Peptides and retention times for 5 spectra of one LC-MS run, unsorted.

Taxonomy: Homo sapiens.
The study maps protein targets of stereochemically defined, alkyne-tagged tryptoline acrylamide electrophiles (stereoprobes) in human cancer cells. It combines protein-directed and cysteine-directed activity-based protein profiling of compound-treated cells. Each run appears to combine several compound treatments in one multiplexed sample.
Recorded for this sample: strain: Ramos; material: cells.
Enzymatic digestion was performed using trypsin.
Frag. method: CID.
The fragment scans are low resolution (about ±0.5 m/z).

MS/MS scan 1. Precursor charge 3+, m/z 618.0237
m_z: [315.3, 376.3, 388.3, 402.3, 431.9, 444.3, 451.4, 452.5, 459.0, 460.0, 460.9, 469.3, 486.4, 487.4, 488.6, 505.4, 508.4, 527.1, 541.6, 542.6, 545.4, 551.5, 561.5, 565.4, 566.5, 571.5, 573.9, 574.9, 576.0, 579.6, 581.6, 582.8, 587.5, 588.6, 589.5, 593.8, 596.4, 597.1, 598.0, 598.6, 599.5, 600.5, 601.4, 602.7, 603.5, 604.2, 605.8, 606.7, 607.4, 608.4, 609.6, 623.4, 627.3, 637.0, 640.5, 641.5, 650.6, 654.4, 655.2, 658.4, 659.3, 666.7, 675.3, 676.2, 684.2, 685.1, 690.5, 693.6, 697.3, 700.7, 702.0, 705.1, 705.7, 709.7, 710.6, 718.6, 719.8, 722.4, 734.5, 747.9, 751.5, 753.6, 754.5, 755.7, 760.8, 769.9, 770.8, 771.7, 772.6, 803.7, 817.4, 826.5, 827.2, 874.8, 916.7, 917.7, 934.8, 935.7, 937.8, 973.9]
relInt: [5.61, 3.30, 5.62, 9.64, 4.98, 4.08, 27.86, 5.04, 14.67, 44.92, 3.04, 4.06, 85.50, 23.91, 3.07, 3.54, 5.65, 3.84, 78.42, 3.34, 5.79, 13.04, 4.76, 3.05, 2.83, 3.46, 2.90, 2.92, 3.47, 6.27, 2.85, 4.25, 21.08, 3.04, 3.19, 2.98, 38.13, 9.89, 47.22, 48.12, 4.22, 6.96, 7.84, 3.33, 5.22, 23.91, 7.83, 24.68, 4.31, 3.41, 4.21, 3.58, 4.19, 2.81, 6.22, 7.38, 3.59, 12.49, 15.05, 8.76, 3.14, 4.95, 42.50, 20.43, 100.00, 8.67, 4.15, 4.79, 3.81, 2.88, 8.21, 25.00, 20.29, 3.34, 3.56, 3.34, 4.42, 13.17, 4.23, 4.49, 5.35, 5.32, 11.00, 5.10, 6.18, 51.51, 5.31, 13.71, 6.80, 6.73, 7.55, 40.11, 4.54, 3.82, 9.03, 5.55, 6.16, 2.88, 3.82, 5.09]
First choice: NSLETLLYK(tmtpro)PVDR (firm)
Annotated peaks: y4 = 486.4; y5²⁺ = 460.0; y6²⁺ = 541.6; y7²⁺ = 598.0; y8²⁺ = 654.4; y9²⁺ = 705.1; y10²⁺ = 769.9; y11²⁺ = 826.5; b3 = 315.3; b4 = 444.3; b5 = 545.4; b6 = 658.4; b9²⁺ = 684.2; b8-H2O²⁺ = 459.0; y4 isotope = 487.4; b6 isotope = 659.3
Eluted at 63.3 min

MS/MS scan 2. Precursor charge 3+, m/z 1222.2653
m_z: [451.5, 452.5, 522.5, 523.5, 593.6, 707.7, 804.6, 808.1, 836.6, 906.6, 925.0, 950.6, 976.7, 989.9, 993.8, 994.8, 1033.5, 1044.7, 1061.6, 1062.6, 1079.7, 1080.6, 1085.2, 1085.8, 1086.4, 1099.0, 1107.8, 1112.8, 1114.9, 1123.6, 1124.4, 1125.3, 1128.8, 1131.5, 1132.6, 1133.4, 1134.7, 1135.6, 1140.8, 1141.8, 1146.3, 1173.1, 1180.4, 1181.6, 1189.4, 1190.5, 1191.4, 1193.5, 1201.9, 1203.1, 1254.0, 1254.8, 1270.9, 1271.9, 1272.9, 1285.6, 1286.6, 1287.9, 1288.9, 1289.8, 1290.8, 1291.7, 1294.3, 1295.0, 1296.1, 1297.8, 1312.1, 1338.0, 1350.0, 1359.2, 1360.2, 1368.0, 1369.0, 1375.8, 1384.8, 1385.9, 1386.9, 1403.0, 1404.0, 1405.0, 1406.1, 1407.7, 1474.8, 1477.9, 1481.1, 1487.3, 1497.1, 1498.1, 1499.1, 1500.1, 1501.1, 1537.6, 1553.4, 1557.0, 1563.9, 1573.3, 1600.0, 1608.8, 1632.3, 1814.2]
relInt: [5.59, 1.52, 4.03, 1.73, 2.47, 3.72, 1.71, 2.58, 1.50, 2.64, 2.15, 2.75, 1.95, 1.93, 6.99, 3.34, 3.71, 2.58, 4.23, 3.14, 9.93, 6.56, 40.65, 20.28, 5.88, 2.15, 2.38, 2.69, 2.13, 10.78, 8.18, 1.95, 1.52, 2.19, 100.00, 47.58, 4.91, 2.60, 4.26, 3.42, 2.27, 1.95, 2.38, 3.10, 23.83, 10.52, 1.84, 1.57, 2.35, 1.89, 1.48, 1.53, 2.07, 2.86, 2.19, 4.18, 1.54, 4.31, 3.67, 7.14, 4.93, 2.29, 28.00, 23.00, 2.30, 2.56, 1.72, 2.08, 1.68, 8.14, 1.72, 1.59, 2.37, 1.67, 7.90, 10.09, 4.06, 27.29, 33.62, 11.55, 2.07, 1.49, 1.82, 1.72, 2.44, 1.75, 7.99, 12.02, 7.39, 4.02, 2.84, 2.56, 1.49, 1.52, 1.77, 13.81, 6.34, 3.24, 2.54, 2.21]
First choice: QFQGTDSGEEPLLPTSESFGGNVFFSAQNAAK(tmtpro) (firm)
Annotated peaks: y1 = 451.5; y2 = 522.5; y3 = 593.6; y4 = 707.7; y6 = 906.6; y7 = 993.8; y8 = 1140.8; y9 = 1287.9; y13²⁺ = 808.1; y17²⁺ = 1033.5; b9 = 950.6; b10 = 1079.7; b12 = 1289.8; b13 = 1403.0; y9-NH3 = 1270.9; y10-H2O = 1369.0; b10-H2O = 1061.6; b13-H2O = 1384.8; b13-NH3 = 1385.9; y1 isotope = 452.5; y2 isotope = 523.5; y7 isotope = 994.8; b10 isotope = 1080.6; y8 isotope = 1141.8; y9 isotope = 1288.9; b12 isotope = 1290.8
Eluted at 129.9 min

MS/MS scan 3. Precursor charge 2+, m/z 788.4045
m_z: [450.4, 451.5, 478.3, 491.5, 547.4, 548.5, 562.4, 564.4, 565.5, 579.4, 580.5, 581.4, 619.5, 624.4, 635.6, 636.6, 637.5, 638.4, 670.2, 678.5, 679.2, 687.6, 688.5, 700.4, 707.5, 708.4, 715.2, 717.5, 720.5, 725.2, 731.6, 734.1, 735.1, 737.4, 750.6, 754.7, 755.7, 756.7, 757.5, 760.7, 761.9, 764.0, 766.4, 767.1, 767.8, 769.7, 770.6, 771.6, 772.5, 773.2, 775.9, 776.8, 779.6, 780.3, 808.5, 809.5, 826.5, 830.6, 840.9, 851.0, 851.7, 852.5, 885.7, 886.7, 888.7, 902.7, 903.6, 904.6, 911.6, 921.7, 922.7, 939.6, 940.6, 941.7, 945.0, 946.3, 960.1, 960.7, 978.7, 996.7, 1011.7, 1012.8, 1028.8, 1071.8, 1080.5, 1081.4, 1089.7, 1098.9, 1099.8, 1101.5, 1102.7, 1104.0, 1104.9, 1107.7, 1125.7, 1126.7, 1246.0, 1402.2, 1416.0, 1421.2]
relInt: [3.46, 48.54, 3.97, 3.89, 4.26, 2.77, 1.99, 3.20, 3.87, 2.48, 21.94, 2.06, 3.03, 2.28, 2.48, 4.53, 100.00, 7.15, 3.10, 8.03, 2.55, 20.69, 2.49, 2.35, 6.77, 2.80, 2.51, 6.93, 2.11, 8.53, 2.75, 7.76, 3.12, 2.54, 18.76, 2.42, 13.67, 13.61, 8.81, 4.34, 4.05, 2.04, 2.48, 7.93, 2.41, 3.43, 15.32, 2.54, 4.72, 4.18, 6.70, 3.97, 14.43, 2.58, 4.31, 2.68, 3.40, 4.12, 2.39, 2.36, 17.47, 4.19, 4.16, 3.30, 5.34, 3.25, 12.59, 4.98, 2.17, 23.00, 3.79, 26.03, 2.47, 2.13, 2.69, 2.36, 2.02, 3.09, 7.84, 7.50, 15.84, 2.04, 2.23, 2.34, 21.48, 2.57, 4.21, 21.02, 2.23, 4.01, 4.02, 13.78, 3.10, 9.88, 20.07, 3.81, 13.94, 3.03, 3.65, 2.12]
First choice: TTQFSC(cam)TLGEK(tmtpro) (firm)
Annotated peaks: y1 = 451.5; y2 = 580.5; y3 = 637.5; y4 = 750.6; y5 = 851.7; y6 = 1011.7; y7 = 1098.9; y8 = 1246.0; y9²⁺ = 687.6; b4 = 478.3; b5 = 565.5; b7 = 826.5; b8 = 939.6; b9 = 996.7; b10 = 1125.7; y2-H2O = 562.4; y3-H2O = 619.5; y9-H2O²⁺ = 678.5; b5-H2O = 547.4; b6-H2O = 707.5; b7-H2O = 808.5; b8-H2O = 921.7; b9-H2O = 978.7; b10-H2O = 1107.7; a4 = 450.4; a8 = 911.6; parent-H2O²⁺ = 779.6; y2 isotope = 581.4; y3 isotope = 638.4; y5 isotope = 852.5; b8-H2O isotope = 922.7; b8 isotope = 940.6; y6 isotope = 1012.8; y7 isotope = 1099.8; b10 isotope = 1126.7
Eluted at 28.7 min

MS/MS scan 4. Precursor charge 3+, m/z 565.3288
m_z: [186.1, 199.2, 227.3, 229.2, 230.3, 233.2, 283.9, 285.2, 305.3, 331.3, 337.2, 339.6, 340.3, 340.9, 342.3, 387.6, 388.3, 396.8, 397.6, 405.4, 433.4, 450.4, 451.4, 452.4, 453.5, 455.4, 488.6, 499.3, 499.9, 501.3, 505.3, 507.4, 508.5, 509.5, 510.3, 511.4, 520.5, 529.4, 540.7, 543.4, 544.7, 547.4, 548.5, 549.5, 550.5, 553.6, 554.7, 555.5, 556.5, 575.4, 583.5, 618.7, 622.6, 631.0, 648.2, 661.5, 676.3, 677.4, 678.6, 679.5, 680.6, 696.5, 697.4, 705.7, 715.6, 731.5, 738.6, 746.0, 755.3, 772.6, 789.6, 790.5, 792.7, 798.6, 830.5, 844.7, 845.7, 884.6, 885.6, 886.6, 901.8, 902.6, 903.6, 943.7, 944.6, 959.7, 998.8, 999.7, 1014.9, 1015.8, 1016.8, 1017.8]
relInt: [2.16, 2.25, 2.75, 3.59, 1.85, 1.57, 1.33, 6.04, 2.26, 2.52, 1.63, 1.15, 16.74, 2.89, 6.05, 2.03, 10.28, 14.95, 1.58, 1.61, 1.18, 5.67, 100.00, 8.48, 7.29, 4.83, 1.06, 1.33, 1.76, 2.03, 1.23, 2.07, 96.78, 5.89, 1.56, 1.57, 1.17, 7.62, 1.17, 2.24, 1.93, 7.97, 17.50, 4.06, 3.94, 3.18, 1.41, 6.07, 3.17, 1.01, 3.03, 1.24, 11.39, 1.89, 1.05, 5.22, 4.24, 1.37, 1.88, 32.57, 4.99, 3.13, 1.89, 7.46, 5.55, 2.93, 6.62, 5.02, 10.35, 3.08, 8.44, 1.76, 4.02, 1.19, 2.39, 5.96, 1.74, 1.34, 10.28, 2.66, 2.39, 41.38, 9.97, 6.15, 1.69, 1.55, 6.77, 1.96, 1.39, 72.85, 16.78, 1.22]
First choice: NAVDEFLLLLDK(tmtpro) (firm)
Annotated peaks: y1 = 451.4; y3 = 679.5; y3²⁺ = 340.3; y4 = 792.7; y4²⁺ = 396.8; y7²⁺ = 583.5; y9²⁺ = 705.7; y10²⁺ = 755.3; b2 = 186.1; b3 = 285.2; b5 = 529.4; b7 = 789.6; b8 = 902.6; b9 = 1015.8; b9²⁺ = 508.5; b11²⁺ = 622.6; y2-H2O = 548.5; y1 isotope = 452.4; y3 isotope = 680.6; b7 isotope = 790.5; b8 isotope = 903.6; b9 isotope = 1016.8
Eluted at 165.5 min

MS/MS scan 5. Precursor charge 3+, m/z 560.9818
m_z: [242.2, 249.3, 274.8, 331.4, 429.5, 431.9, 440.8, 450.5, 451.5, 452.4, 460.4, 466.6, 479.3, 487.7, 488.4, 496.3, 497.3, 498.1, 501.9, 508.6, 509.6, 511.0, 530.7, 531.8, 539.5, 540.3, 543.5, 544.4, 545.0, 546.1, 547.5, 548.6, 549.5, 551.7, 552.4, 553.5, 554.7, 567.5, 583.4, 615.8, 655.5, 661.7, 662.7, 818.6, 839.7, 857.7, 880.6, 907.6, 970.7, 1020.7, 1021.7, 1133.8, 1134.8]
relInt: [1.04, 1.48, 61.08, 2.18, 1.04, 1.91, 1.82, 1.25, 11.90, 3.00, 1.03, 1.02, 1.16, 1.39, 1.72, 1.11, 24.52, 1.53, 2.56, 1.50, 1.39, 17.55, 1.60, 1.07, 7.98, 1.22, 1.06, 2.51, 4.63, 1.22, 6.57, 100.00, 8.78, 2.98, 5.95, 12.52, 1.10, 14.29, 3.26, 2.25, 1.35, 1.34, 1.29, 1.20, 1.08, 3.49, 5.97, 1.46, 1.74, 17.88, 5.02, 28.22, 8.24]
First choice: YAHGLISDYIPK(tmtpro) (firm)
Annotated peaks: y1 = 451.5; y2 = 548.6; y2²⁺ = 274.8; y3²⁺ = 331.4; b8 = 857.7; b9 = 1020.7; b9²⁺ = 511.0; b10 = 1133.8; b10²⁺ = 567.5; b9-H2O²⁺ = 501.9; y1 isotope = 452.4; y2 isotope = 549.5; b9 isotope = 1021.7; b10 isotope = 1134.8
Eluted at 51.7 min